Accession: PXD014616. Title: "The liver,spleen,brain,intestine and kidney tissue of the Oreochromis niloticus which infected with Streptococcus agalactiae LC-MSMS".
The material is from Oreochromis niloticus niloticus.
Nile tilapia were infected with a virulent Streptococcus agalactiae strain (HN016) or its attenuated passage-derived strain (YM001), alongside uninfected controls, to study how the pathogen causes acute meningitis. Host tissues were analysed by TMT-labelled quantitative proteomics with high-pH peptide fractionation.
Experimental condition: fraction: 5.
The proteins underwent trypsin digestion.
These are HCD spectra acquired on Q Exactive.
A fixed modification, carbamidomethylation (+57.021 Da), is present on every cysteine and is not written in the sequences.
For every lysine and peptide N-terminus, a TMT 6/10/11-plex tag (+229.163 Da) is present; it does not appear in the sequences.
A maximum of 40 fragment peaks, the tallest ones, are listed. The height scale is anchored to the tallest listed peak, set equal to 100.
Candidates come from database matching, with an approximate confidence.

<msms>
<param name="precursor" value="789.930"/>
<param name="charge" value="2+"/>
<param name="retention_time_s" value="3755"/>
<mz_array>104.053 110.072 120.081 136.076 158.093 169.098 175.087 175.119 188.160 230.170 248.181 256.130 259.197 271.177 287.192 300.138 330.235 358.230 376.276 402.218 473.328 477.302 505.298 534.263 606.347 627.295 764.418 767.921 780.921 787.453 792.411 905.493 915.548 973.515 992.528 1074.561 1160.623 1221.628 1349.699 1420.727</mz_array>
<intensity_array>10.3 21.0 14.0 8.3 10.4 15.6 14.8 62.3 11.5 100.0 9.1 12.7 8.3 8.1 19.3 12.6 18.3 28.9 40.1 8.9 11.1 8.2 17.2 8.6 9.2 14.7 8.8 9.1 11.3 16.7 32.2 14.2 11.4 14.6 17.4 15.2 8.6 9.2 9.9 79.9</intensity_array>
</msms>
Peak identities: 104.053 (imm M); 120.081 (imm F); 158.093 (y1-NH3); 169.098 (internal PA); 175.119 (y1); 230.170 (tag ion); 256.130 (internal SPA); 259.197 (a1); 271.177 (y2-NH3); 287.192 (b1); 300.138 (internal PAM); 330.235 (a2); 358.230 (b2); 402.218 (y3-NH3); 477.302 (a3); 505.298 (b3); 606.347 (b4); 764.418 (a6); 780.921 (precursor-H2O^2+); 787.453 (y7); 792.411 (b6); 905.493 (b7); 973.515 (y9); 992.528 (b8); 1074.561 (y10); 1160.623 (b10); 1221.628 (y11)
Call: GAFTGEISPAMIR, near certain
Molecular formula: C67[13C]4H116N17[15N]O20S; Intensity explained: 67%; Protein's organism: Oreochromis niloticus; Precursor neutral mass: 1577.845 Da